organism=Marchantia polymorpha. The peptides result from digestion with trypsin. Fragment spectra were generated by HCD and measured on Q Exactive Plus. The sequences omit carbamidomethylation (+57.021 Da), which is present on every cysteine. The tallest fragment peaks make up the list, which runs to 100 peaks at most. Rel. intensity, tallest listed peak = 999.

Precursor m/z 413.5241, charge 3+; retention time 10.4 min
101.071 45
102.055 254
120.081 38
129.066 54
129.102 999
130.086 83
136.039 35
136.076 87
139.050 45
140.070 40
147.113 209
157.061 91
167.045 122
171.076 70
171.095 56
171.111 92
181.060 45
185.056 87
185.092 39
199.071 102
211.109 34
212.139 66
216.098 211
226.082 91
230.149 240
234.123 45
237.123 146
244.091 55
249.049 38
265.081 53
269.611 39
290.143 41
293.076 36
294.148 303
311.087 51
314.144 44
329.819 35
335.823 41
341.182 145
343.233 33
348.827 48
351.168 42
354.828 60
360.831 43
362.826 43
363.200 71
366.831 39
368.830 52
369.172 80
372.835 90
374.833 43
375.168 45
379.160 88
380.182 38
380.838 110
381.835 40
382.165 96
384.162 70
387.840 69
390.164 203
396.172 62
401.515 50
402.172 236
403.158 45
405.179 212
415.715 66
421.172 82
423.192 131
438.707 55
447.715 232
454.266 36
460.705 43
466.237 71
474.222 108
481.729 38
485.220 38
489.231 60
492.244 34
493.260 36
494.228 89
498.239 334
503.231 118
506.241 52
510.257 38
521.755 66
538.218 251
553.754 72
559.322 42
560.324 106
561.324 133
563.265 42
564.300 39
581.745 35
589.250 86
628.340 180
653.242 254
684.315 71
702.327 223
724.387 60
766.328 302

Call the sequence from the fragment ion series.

Neutral precursor mass: 1237.550 Da, from m/z 413.5241 at charge 3+.

From a start of water plus a proton (19.018), the y ions read from the C-terminal end:
y1 147.113: +128.095 = K
y2 294.148: +147.035 = M(+15.99)
y3 423.192: +129.044 = E
y4 538.218: +115.026 = D
y5 653.242: +115.024 = D
y6 766.328: +113.086 = L/I
Remaining mass between the last y ion and MH+: 472.23 = a gap, left open

From these steps alone: {472.23}LDDEM(+15.99)K. Each L may be isoleucine.

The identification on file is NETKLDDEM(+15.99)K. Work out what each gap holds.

The gap of 472.23 is NETK, calculated 472.228.
Calculated mass 1237.550 Da; observed 1237.550 Da.

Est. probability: 99%
Fragment matches: y1-H2O 129.10, y8 2+ 498.24, y2 294.15, y6 766.33, y5 653.24, imm. E 102.06, y4 538.22, y2-CH4SO 230.15, y7 2+ 447.72, y6-CH4SO 702.33, y3-H2O 405.18, a2 216.10, y1 147.11, b4 2+ 237.12, y3 423.19, y4-CH4SO 474.22, b2-H2O 226.08, y5-CH4SO 589.25, y1-NH3 130.09, y9-H2O 2+ 553.75, y8-CH4SO 2+ 466.24, b6-NH3 684.32, y7-CH4SO 2+ 415.72, y8-H2O 2+ 489.23, y7-H2O 2+ 438.71, b2 244.09, y4 2+ 269.61, int. TKL 343.23